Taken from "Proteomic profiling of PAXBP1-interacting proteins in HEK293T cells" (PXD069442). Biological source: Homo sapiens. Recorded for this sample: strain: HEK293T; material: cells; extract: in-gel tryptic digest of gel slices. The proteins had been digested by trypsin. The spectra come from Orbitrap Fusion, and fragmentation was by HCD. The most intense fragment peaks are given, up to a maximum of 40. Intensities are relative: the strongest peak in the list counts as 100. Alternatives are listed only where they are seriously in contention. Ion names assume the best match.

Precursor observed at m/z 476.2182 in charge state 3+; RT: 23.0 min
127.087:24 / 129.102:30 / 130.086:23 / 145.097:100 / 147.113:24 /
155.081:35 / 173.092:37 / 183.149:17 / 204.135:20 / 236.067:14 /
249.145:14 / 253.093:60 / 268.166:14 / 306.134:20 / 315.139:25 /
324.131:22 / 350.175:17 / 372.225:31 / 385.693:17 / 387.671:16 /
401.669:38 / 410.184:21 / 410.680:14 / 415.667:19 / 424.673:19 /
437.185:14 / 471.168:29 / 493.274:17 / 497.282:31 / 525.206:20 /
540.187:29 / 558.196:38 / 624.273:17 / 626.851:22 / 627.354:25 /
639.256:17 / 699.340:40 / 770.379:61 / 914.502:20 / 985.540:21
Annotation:
147.11 y1
497.28 y4
249.15 y4 2+
699.34 y6
350.18 y6 2+
770.38 y7
385.69 y7 2+
253.09 b2
324.13 b3
471.17 b4
558.20 b5
129.10 y1-H2O
130.09 y1-NH3
540.19 b5-H2O
639.26 b6-H2O
525.21 b10-H2O 2+
Assignment: DHAM[+15.9949]SVASDHNVK, near certain
PTMs: oxidation on M4; Molecular formula: C57H91N19O22S; Monoisotopic mass: 1425.6307 Da; Backbone bonds with an ion: 8 of 12; Taxon: Homo sapiens; Termini: one end was not made by the enzyme; Residues whose order the peaks leave open: D1-H2, S8-D9, H10-V12